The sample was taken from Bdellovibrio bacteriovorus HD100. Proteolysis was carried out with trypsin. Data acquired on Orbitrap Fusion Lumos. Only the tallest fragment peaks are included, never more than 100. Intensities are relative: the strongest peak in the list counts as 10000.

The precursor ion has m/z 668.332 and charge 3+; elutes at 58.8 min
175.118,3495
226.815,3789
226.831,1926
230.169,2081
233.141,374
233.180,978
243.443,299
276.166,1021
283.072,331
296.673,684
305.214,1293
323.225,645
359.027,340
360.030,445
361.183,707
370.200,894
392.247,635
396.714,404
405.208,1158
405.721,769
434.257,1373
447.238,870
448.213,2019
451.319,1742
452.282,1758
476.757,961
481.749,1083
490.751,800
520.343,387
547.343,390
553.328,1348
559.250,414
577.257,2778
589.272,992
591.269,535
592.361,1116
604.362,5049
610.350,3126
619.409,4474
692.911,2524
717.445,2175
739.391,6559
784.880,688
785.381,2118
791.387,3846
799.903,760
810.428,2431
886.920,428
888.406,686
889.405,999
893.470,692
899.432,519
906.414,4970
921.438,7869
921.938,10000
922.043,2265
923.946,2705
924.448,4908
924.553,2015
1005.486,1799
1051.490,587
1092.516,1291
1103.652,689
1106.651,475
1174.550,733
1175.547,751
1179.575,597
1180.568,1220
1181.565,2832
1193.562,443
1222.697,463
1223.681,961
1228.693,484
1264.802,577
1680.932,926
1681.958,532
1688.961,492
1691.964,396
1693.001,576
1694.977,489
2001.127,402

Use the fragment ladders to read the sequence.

In neutral form, the 3+ precursor at m/z 668.332 has a mass of 2001.974 Da.

y series read C-terminus first; origin at water plus a proton (19.018):
y1 175.118: +156.100 = R
y? 361.183: +186.065 = possibly W, or A + D, or E + G (order not shown)
y? 448.213: +87.030 = S
y? 577.257: +129.044 = E
y? 791.387: +214.130 = possibly L/I + T (order not shown)
y? 906.414: +115.027 = D
y? 1005.486: +99.072 = V
y? 1092.516: +87.030 = S
y? 1193.562: +101.046 = T
Remaining mass between the last y ion and MH+: 809.42 = unidentified residues

The b ladder begins at 1.007 (a proton) and is read from the N-terminus:
b1 452.282: +451.275 = F with the terminal +304.21
b2 553.328: +101.046 = T
b3 610.350: +57.022 = G
b4 739.391: +129.041 = E
b5 810.428: +71.037 = A

These singly charged ions give only part of the sequence: [TMTpro]-FTGEATSVD[gap 214.130]ES[gap 186.065]R.

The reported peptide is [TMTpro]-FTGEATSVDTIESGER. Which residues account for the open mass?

The gap of 214.130 is TI, calculated 214.132.
The gap of 186.065 is GE, calculated 186.064.
Whole peptide: calculated 2001.982 Da, measured 2001.974.

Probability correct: 99%
Explained peaks: 175.12 y1 | 361.18 y3 | 448.21 y4 | 577.26 y5 | 791.39 y7 | 906.41 y8 | 1005.49 y9 | 1092.52 y10 | 1193.56 y11 | 452.28 b1 | 553.33 b2 | 610.35 b3 | 739.39 b4 | 810.43 b5 | 559.25 y5-H2O | 888.41 y8-H2O | 1175.55 y11-H2O | 893.47 b6-H2O | 305.21 whole tag